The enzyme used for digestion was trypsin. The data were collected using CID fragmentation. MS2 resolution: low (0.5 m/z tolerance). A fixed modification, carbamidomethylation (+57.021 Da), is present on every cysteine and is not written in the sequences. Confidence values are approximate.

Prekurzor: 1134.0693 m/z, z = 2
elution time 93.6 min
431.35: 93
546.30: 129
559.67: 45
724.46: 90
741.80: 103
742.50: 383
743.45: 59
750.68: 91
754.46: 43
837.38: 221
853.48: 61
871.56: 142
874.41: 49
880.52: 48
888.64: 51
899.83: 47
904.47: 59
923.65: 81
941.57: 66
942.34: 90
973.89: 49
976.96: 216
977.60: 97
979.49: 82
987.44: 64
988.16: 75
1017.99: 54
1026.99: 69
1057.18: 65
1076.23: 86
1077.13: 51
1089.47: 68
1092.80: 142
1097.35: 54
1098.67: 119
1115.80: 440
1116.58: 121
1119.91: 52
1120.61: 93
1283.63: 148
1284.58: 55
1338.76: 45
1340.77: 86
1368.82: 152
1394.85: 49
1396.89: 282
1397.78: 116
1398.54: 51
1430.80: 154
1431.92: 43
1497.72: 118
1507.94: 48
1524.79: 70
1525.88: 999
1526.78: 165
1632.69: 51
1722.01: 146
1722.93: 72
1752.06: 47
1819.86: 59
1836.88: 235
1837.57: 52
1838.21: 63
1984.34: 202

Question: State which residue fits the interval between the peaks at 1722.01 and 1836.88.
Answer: With a residue mass of 115.03, aspartate (D) matches the gap of 114.87.

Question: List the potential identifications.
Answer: GQEALTAR(+10.01)PGEYLEPVDFEK(+8.01)
ID confidence: confident
Other possibilities: none close

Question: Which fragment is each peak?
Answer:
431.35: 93 y3
546.30: 129 y4
559.67: 45 unassigned
724.46: 90 y6-H2O
741.80: 103 unassigned
742.50: 383 y6
743.45: 59 y6 isotope
750.68: 91 unassigned
754.46: 43 unassigned
837.38: 221 b8
853.48: 61 y7-H2O
871.56: 142 y7
874.41: 49 unassigned
880.52: 48 unassigned
888.64: 51 unassigned
899.83: 47 unassigned
904.47: 59 unassigned
923.65: 81 unassigned
941.57: 66 y16(2+)
942.34: 90 unassigned
973.89: 49 unassigned
976.96: 216 y17(2+)
977.60: 97 unassigned
979.49: 82 unassigned
987.44: 64 unassigned
988.16: 75 unassigned
1017.99: 54 unassigned
1026.99: 69 unassigned
1057.18: 65 b19(2+)
1076.23: 86 unassigned
1077.13: 51 unassigned
1089.47: 68 unassigned
1092.80: 142 unassigned
1097.35: 54 unassigned
1098.67: 119 unassigned
1115.80: 440 unassigned
1116.58: 121 unassigned
1119.91: 52 unassigned
1120.61: 93 b11
1283.63: 148 b12
1284.58: 55 b12 isotope
1338.76: 45 unassigned
1340.77: 86 unassigned
1368.82: 152 a13
1394.85: 49 unassigned
1396.89: 282 b13
1397.78: 116 b13 isotope
1398.54: 51 unassigned
1430.80: 154 y12
1431.92: 43 y12 isotope
1497.72: 118 unassigned
1507.94: 48 b14-H2O
1524.79: 70 unassigned
1525.88: 999 b14
1526.78: 165 b14 isotope
1632.69: 51 unassigned
1722.01: 146 b16
1722.93: 72 b16 isotope
1752.06: 47 y15-NH3
1819.86: 59 b17-NH3
1836.88: 235 b17
1837.57: 52 unassigned
1838.21: 63 unassigned
1984.34: 202 unassigned